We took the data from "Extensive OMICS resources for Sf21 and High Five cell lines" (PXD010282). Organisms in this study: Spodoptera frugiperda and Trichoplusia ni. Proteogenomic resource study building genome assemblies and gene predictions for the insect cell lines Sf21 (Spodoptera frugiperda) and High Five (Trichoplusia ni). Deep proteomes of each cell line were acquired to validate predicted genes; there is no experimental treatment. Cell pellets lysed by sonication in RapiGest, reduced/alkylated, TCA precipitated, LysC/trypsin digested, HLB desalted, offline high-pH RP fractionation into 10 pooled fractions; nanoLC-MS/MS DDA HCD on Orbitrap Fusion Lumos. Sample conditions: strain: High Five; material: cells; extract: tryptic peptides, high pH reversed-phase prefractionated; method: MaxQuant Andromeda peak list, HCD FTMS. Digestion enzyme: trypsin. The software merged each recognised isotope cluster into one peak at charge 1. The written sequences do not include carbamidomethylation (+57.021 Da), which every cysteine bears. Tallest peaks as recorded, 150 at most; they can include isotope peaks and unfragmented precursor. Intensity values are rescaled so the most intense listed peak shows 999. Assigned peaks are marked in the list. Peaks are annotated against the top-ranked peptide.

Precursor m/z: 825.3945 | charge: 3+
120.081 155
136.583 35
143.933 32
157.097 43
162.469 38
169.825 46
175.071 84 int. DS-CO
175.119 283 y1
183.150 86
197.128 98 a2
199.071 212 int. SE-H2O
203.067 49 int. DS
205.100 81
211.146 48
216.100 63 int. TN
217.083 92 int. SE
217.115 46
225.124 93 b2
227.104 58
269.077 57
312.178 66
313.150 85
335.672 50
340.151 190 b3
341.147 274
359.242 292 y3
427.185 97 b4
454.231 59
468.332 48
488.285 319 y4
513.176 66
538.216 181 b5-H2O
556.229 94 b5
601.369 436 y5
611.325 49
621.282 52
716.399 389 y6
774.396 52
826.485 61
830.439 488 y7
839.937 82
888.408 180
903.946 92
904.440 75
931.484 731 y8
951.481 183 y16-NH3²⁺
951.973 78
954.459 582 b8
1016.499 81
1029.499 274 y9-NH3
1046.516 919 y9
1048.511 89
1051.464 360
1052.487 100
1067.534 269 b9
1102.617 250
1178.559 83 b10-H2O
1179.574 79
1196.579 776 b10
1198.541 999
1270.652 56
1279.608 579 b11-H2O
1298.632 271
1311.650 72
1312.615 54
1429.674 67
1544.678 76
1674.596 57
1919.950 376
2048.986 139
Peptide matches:
1) (pyro)-QLDSELERLETMDTNDLEAIR [near certain, 99%]
Modifications: cyclisation to pyroglutamate on the N-terminus
Elemental formula: C102H168N28O41S
Monoisotopic mass: 2473.1642 Da
Matched intensity: 60%
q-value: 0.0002
Species: Trichoplusia ni
Neutral mass: 2473.162 Da
Residues the ladder does not order: Q1-L2, L6-R8, T11-M12, A19-I20